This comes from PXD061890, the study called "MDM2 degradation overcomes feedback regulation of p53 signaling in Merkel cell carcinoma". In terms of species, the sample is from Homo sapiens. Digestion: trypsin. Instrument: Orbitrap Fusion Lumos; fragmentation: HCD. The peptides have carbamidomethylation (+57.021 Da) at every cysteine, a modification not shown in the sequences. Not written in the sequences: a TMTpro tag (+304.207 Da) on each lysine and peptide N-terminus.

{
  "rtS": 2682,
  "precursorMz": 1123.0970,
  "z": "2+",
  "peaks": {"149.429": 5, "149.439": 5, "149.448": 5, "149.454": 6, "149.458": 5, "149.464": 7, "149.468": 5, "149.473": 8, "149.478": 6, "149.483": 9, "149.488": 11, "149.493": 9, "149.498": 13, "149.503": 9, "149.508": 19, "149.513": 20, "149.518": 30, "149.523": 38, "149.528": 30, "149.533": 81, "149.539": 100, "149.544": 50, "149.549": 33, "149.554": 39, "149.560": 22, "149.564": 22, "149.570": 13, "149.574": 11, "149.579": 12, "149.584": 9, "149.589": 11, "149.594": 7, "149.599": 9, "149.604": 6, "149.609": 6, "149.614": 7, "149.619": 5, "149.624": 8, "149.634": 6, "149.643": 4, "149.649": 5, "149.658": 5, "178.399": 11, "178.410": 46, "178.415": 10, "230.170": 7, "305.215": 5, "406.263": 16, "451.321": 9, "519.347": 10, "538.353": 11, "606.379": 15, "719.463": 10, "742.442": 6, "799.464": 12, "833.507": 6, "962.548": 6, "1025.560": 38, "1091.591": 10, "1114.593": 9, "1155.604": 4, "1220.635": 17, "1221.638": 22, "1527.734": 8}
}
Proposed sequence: TLSINEEEPEGGFSK (prob. 99%)
Formula: C86[13C]14H159N19[15N]4O34
Theoretical neutral mass: 2244.1771 Da
Error: +1.1 ppm
Intensity explained: 20%
Bonds covered: 12 of 14
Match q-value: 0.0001
Source protein: Liprin-beta-2 (PPFIBP2, Q8ND30)
Location: 327-341
Species: Homo sapiens
Observed mass: 2244.179 Da
Stretches of unproven order: P9-E10, G12-F13
Ions assigned: y1 = 451.321, y2 = 538.353, y4 = 742.442, y5 = 799.464, y7 = 1025.560, b1 = 406.263, b2 = 519.347, b3 = 606.379, b4 = 719.463, b5 = 833.507, b6 = 962.548, b7 = 1091.591, b8 = 1220.635, precursor-17^2 = 1114.593, intact tag = 305.215, b8 iso1 = 1221.638